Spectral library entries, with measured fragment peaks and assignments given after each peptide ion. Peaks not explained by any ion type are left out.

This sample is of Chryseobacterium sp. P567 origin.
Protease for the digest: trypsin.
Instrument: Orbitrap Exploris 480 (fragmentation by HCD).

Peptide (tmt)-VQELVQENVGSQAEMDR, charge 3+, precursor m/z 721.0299
mz[175.119]=30 "y1"
mz[186.124]=6 "internal NV-CO"
mz[214.119]=3 "internal NV"
mz[216.098]=4 "internal SQ"
mz[226.082]=6 "internal EN-H2O"
mz[228.134]=9 "internal VQ"
mz[230.113]=4 "internal QE-CO"
mz[230.170]=7 "whole tag"
mz[240.098]=4 "internal QE-H2O"
mz[244.092]=5 "internal EN"
mz[258.108]=16 "internal QE"
mz[273.119]=5 "y2-NH3"
mz[290.146]=4 "y2"
mz[329.238]=9 "b1"
mz[344.156]=4 "internal GSQA"
mz[354.141]=7 "internal QEN-H2O"
mz[357.176]=2 "internal VQE"
mz[372.151]=6 "internal QEN"
mz[404.159]=3 "y3-NH3"
mz[421.186]=11 "y3"
mz[457.297]=12 "b2"
mz[550.229]=8 "y4"
mz[558.344]=7 "a3"
mz[586.339]=76 "b3"
mz[621.265]=16 "y5"
mz[671.428]=9 "a4"
mz[699.423]=100 "b4"
mz[732.298]=4 "y6-NH3"
mz[749.324]=9 "y6"
mz[770.496]=6 "a5"
mz[780.480]=2 "b5-H2O"
mz[798.491]=72 "b5"
mz[836.355]=15 "y7"
mz[875.366]=5 "y8-H2O"
mz[876.357]=5 "y8-NH3"
mz[893.376]=87 "y8"
mz[898.556]=3 "a6"
mz[926.549]=21 "b6"
mz[992.445]=14 "y9"
mz[1055.591]=11 "b7"
mz[1089.464]=4 "y10-NH3"
mz[1106.487]=14 "y10"
mz[1169.635]=9 "b8"
mz[1217.517]=2 "y11-H2O"
mz[1218.506]=4 "y11-NH3"
mz[1235.529]=9 "y11"
mz[1346.563]=4 "y12-NH3"
mz[1363.590]=4 "y12"
P(correct): 99%

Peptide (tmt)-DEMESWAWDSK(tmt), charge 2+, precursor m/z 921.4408
mz[159.092]=5 "imm(W)"
mz[230.170]=59 "whole tag"
mz[345.197]=27 "b1"
mz[376.276]=20 "y1"
mz[445.297]=3 "y2-H2O"
mz[446.245]=11 "a2"
mz[463.308]=100 "y2"
mz[474.240]=34 "b2"
mz[560.324]=2 "y3-H2O"
mz[577.285]=8 "a3"
mz[578.335]=27 "y3"
mz[605.281]=21 "b3"
mz[706.328]=11 "a4"
mz[734.322]=41 "b4"
mz[764.414]=35 "y4"
mz[793.358]=8 "a5"
mz[803.342]=7 "b5-H2O"
mz[821.354]=37 "b5"
mz[835.450]=30 "y5"
mz[912.437]=20 "precursor-H2O²⁺"
mz[979.438]=18 "a6"
mz[989.422]=10 "b6-H2O"
mz[1007.433]=26 "b6"
mz[1021.531]=17 "y6"
mz[1050.477]=3 "a7"
mz[1060.459]=3 "b7-H2O"
mz[1078.469]=38 "b7"
mz[1090.547]=3 "y7-H2O"
mz[1108.563]=23 "y7"
mz[1219.595]=2 "y8-H2O"
mz[1236.556]=5 "a8"
mz[1237.603]=10 "y8"
mz[1264.551]=10 "b8"
mz[1361.565]=3 "b9-H2O"
mz[1368.649]=9 "y9"
mz[1379.577]=38 "b9"
mz[1466.612]=4 "b10"
mz[1479.676]=2 "y10-H2O"
mz[1497.688]=8 "y10"
P(correct): 99%

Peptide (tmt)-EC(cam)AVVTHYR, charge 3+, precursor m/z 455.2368
mz[110.071]=23 "imm(H)"
mz[112.087]=2 "imm(R-NH3)"
mz[133.043]=6 "imm(C(cam))"
mz[136.076]=2 "imm(Y)"
mz[158.092]=4 "y1-NH3"
mz[175.119]=23 "y1"
mz[211.119]=2 "internal TH-CO"
mz[230.170]=8 "whole tag"
mz[238.124]=17 "y3²⁺"
mz[239.114]=14 "internal TH"
mz[273.134]=3 "internal HY-CO"
mz[288.648]=11 "y4²⁺"
mz[301.130]=4 "internal HY"
mz[320.172]=2 "y2-H2O"
mz[321.155]=5 "y2-NH3"
mz[331.218]=3 "a1"
mz[338.182]=28 "y2"
mz[359.213]=15 "b1"
mz[402.178]=4 "internal THY"
mz[458.214]=9 "y3-NH3"
mz[475.241]=26 "y3"
mz[491.249]=8 "a2"
mz[519.243]=64 "b2"
mz[558.276]=3 "y4-H2O"
mz[559.261]=6 "y4-NH3"
mz[562.285]=32 "a3"
mz[576.288]=64 "y4"
mz[590.280]=100 "b3"
mz[657.346]=5 "y5-H2O"
mz[658.331]=4 "y5-NH3"
mz[661.354]=13 "a4"
mz[675.357]=53 "y5"
mz[689.349]=47 "b4"
mz[774.425]=7 "y6"
mz[788.416]=6 "b5"
mz[889.465]=2 "b6"
P(correct): 99%

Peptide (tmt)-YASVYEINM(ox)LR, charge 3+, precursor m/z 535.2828
mz[136.076]=100 "imm(Y)"
mz[175.119]=15 "y1"
mz[230.170]=13 "whole tag"
mz[288.203]=5 "y2"
mz[393.233]=9 "b1"
mz[464.270]=15 "b2"
mz[485.283]=22 "y4-CH4SO"
mz[523.307]=6 "a3"
mz[533.292]=17 "b3-H2O"
mz[549.281]=17 "y4"
mz[551.302]=55 "b3"
mz[598.367]=25 "y5-CH4SO"
mz[622.376]=14 "a4"
mz[632.359]=11 "b4-H2O"
mz[650.371]=42 "b4"
mz[662.365]=13 "y5"
mz[727.409]=19 "y6-CH4SO"
mz[791.407]=9 "y6"
mz[813.433]=13 "b5"
mz[890.471]=9 "y7-CH4SO"
mz[942.476]=9 "b6"
P(correct): 99%